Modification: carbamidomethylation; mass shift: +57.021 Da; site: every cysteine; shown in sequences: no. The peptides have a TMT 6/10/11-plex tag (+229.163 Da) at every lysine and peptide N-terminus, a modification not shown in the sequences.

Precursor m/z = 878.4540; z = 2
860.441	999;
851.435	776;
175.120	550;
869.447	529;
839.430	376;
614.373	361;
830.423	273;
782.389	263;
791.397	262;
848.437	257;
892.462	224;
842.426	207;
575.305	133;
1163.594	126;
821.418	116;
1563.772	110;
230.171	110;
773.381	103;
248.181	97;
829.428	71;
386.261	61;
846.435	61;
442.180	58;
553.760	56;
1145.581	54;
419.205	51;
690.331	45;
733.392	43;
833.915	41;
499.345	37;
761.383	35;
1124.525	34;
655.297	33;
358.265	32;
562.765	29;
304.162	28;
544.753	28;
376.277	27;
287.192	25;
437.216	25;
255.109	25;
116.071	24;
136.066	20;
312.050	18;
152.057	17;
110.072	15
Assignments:
y(1) +R 175.120
y(3) +FD 437.216
b(1) +G 287.192
b(2) +V 386.261
b(3) +I 499.345
b(4) +D 614.373
b(6) +YD 892.462
b(8) +RD 1163.594
b(11)++ +RFD 791.397
y(3)-H2O 419.205
y(4)-H2O 575.305
y(5)-H2O 690.331
y(6)-H2O 846.435
y(8)-H2O 1124.525
y(8)-H2O++ 562.765
b(8)-H2O 1145.581
b(11)-H2O 1563.772
b(11)-H2O++ 782.389
a(2) 358.265
prec-H2O++ 869.447
whole tag 230.171
Suggested sequence: GVIDYDRDRFDR (0.99)
Modifications: only the fixed ones; Elemental formula: C73[13C]4H119N22[15N]O24; Intensity explained: 45%; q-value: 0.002; Protein match: YLP motif-containing protein 1 (YLPM1, P49750); Position in protein: 1724-1735; Measured neutral mass: 1754.893 Da

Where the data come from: The sample was sourced from Homo sapiens. Conditions of this sample: strain: NCI-H1155; material: cells; health: lung cancer cell line; dose: 1 µM; time: 3 h; extract: IMAC phosphopeptide enrichment; tmt channels: DMSO vehicle, foretinib, cabozantinib (duplicates each). The digestion used trypsin. Source instrument: Q Exactive.